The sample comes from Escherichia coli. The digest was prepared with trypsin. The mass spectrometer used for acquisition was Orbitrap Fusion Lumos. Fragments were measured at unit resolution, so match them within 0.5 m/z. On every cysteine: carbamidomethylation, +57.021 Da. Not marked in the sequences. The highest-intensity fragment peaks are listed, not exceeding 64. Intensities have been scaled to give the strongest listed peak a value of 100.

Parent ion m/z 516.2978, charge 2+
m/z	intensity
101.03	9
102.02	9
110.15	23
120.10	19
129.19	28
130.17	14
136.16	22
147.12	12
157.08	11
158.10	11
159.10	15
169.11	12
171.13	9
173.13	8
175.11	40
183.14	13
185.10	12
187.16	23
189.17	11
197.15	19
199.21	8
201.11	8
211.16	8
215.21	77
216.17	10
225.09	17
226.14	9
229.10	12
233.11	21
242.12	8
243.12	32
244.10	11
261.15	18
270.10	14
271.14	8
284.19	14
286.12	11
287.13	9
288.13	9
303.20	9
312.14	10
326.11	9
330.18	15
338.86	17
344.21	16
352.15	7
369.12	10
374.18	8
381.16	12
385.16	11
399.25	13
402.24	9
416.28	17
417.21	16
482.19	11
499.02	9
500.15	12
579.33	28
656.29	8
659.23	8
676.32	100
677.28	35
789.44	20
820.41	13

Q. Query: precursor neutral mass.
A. 1030.581 Da, from (m/z − 1.00728) × 2.

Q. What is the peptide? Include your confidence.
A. ELLPYLQR - 99%

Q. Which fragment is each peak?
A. y5 = 676.32 | a2 = 215.21 | y1 = 175.11 | y5 M+1 = 677.28 | b2 = 243.12 | y4 = 579.33 | immonium Y = 136.16 | y6 = 789.44 | y5²⁺ = 338.86 | b2-H2O = 225.09 | y3 = 416.28 | y3-NH3 = 399.25 | y2-NH3 = 286.12 | y1-H2O = 157.08 | y2 = 303.20

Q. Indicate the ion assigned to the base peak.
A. The peak at m/z 676.32 is assigned to y5, which represents the last 5 residues (PYLQR), charge 1+.